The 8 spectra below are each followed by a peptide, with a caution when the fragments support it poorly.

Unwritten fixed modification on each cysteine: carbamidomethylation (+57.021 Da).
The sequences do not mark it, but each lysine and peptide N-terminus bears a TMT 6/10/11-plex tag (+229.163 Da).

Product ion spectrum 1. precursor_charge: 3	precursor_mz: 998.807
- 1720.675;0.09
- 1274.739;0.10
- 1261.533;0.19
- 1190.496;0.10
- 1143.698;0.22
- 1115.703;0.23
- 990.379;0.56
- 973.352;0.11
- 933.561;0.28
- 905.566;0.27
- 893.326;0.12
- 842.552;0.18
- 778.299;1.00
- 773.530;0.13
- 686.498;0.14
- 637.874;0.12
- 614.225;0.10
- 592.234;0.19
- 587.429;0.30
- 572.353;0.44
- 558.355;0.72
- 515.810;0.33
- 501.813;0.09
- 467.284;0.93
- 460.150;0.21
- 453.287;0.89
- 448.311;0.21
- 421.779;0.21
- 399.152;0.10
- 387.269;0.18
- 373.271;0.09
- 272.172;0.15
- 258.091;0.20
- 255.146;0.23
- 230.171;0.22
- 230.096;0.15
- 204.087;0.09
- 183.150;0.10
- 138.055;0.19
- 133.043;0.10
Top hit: KVSCPIMPCSN[+0.9840]ATVPDGECCPR (99%)
Assignments: C(cam) immonium at 133.043 | internal CP-CO at 230.096 | tag ion at 230.171 | y2-NH3 at 255.146 | internal CP at 258.091 | y2 at 272.172 | b3 2+ at 387.269 | internal PDGE at 399.152 | internal PCSN[+0.9840] at 460.150 | b4 2+ at 467.284 | b5 2+ at 515.810 | b6 2+ at 572.353 | b1 at 587.429 | y4 at 592.234 | b7 2+ at 637.874 | b2 at 686.498 | b3 at 773.530 | y6 at 778.299 | y7 at 893.326 | a4 at 905.566 | b4 at 933.561 | y8-NH3 at 973.352 | y8 at 990.379 | a6 at 1115.703 | b6 at 1143.698 | y10 at 1190.496 | y11 at 1261.533 | b7 at 1274.739 | y15 at 1720.675

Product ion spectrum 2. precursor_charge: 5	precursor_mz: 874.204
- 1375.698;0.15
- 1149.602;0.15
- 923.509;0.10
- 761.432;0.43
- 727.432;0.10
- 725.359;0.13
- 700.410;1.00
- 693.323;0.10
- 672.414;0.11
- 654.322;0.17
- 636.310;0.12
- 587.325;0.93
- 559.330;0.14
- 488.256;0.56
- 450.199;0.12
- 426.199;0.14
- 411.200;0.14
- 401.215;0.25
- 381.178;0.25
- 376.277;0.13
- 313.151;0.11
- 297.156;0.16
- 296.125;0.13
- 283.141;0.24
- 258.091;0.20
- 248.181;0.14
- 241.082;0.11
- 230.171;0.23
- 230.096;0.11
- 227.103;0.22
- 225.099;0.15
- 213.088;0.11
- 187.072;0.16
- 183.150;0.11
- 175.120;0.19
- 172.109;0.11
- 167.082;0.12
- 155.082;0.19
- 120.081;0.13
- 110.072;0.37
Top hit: no reliable match

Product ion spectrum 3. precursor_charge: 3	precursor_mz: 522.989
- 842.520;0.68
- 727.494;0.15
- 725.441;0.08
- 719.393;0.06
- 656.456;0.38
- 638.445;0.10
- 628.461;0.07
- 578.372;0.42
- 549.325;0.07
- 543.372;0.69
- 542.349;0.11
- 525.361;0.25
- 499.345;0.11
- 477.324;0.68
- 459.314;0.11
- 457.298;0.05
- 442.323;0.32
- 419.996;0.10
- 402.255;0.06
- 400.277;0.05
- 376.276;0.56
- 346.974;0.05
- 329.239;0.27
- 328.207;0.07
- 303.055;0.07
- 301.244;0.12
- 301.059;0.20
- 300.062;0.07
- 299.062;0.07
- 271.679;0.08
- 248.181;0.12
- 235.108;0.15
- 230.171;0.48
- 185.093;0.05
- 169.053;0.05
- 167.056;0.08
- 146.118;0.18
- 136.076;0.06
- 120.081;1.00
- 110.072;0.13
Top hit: VLTLAN[+0.9840]FTTK (99%)
Assignments: F immonium at 120.081 | tag ion at 230.171 | a1 at 301.244 | b1 at 329.239 | y1 at 376.276 | b2 at 442.323 | y2-H2O at 459.314 | y2 at 477.324 | b3-H2O at 525.361 | b3 at 543.372 | y3 at 578.372 | a4 at 628.461 | b4-H2O at 638.445 | b4 at 656.456 | y4 at 725.441 | b5 at 727.494 | b6 at 842.520

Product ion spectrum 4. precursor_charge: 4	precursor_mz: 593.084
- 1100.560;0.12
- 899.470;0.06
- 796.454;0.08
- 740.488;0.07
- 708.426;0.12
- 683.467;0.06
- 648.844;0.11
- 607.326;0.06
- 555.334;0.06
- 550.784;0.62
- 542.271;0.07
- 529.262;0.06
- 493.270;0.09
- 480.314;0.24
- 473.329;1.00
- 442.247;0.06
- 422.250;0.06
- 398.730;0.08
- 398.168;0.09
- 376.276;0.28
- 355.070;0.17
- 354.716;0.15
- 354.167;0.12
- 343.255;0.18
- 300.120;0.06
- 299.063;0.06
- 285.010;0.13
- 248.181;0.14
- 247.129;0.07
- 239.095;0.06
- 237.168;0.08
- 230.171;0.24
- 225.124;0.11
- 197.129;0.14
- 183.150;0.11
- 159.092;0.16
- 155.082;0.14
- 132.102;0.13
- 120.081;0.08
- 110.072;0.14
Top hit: LHIN[+0.9840]YNN[+0.9840]LTESVGPLPK (85%); LHIN[+0.9840]YN[+0.9840]NLTESVGPLPK (5%)
Assignments, assuming the first: H immonium at 110.072 | internal GP at 155.082 | tag ion at 230.171 | y2 2+ at 237.168 | b1 at 343.255 | b4 2+ at 354.716 | y1 at 376.276 | y2 at 473.329 | b2 at 480.314 | b6 2+ at 493.270 | b7-NH3 2+ at 542.271 | b7 2+ at 550.784 | b8 2+ at 607.326 | b9-H2O 2+ at 648.844 | y4 at 683.467 | b4 at 708.426 | y5 at 740.488 | b7 at 1100.560

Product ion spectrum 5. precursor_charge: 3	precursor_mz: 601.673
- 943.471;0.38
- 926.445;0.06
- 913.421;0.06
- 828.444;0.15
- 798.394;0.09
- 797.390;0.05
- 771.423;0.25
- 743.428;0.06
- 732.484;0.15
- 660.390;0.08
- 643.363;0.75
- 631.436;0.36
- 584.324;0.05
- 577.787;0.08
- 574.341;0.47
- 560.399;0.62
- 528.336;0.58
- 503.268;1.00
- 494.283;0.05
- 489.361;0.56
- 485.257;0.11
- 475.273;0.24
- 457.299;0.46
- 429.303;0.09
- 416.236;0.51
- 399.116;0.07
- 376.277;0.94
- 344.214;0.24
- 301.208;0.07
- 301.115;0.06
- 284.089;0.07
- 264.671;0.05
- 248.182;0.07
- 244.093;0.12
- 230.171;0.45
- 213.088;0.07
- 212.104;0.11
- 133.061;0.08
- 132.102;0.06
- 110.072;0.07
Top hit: NLADQGN[+0.9840]QTAAIK (95%)
Assignments: tag ion at 230.171 | internal DQ at 244.093 | internal DQG at 301.115 | b1 at 344.214 | y1 at 376.277 | a2 at 429.303 | b2 at 457.299 | y2 at 489.361 | b3 at 528.336 | y3 at 560.399 | y4 at 631.436 | b4 at 643.363 | y5 at 732.484 | a5 at 743.428 | b5 at 771.423 | b6 at 828.444 | b7-NH3 at 926.445 | b7 at 943.471

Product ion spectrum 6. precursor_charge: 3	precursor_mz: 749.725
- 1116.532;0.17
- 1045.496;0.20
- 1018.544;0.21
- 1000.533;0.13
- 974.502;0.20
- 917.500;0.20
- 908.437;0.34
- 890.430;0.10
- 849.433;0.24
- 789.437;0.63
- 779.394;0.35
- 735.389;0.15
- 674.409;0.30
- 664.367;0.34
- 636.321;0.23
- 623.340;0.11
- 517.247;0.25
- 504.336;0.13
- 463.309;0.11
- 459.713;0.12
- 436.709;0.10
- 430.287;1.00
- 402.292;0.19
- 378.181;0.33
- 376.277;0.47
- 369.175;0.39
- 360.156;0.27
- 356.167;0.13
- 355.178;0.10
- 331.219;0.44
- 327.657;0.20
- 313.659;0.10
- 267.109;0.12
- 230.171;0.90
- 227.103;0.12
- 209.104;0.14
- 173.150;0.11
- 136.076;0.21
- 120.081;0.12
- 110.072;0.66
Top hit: TVPFN[+0.9840]QTIAHEDCQK (98%)
Assignments: H immonium at 110.072 | F immonium at 120.081 | internal AH at 209.104 | tag ion at 230.171 | internal HE at 267.109 | b1 at 331.219 | internal PFN[+0.9840] at 360.156 | y1 at 376.277 | a2 at 402.292 | b2 at 430.287 | y2 at 504.336 | y3 at 664.367 | b4 at 674.409 | y4 at 779.394 | b5 at 789.437 | y5-H2O at 890.430 | y5 at 908.437 | b6 at 917.500 | b7-H2O at 1000.533 | b7 at 1018.544 | y6 at 1045.496 | y7 at 1116.532

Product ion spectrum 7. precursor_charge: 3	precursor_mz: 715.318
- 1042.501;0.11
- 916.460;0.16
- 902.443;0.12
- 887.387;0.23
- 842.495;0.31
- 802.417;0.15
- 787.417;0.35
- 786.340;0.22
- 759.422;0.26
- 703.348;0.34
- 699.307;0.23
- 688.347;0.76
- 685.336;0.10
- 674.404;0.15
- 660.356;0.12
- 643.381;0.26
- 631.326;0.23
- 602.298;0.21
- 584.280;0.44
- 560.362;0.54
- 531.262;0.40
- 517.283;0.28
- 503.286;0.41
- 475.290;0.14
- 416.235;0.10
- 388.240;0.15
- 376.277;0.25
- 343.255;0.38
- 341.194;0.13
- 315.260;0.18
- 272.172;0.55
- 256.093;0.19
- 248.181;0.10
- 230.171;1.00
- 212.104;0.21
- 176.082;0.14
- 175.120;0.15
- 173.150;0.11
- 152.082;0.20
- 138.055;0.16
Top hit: unidentified

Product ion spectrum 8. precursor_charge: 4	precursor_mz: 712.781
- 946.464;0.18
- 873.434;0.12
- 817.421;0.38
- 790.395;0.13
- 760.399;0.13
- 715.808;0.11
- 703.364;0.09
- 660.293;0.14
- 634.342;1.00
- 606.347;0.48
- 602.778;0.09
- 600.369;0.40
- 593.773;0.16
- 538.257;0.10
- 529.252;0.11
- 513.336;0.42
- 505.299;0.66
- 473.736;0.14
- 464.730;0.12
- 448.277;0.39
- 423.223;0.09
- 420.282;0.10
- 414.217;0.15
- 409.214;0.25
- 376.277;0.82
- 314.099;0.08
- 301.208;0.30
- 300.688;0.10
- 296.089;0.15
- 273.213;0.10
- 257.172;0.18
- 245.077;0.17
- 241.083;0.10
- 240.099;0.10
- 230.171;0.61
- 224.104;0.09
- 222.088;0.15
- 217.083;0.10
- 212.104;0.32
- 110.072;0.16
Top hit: AFGES[+79.9663]STES[+79.9663]DEDEEEGCSHK (30%); AFGESS[+79.9663]TES[+79.9663]DEDEEEGCSHK (25%); AFGES[+79.9663]ST[+79.9663]ESDEDEEEGCSHK (15%); AFGESS[+79.9663]T[+79.9663]ESDEDEEEGCSHK (15%)
These differ only in where the modification sits.
Assignments, assuming the first: H immonium at 110.072 | internal DE-CO at 217.083 | tag ion at 230.171 | internal DE at 245.077 | y2 2+ at 257.172 | a1 at 273.213 | y3 2+ at 300.688 | b1 at 301.208 | y1 at 376.277 | y5 2+ at 409.214 | a2 at 420.282 | b2 at 448.277 | y6-H2O 2+ at 464.730 | y6 2+ at 473.736 | b3 at 505.299 | y2 at 513.336 | y7-H2O 2+ at 529.252 | y7 2+ at 538.257 | y8-H2O 2+ at 593.773 | y3 at 600.369 | y8 2+ at 602.778 | a4 at 606.347 | b4 at 634.342 | y9 2+ at 660.293 | b5-H3PO4 at 703.364 | y10-H2O 2+ at 715.808 | y4 at 760.399 | b6-H3PO4 at 790.395 | y5 at 817.421 | y6 at 946.464

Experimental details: The sample analysed here came from Mus musculus. The study examines signaling changes underlying beta-cell dysfunction in obese diabetic db/db mice and their recovery toward a normal phenotype when moved from a hyperglycemic to a euglycemic environment. Pancreatic islets from db/db and wild-type mice were profiled by TMT-based quantitative phosphoproteomics and sialylated N-glycopeptide proteomics.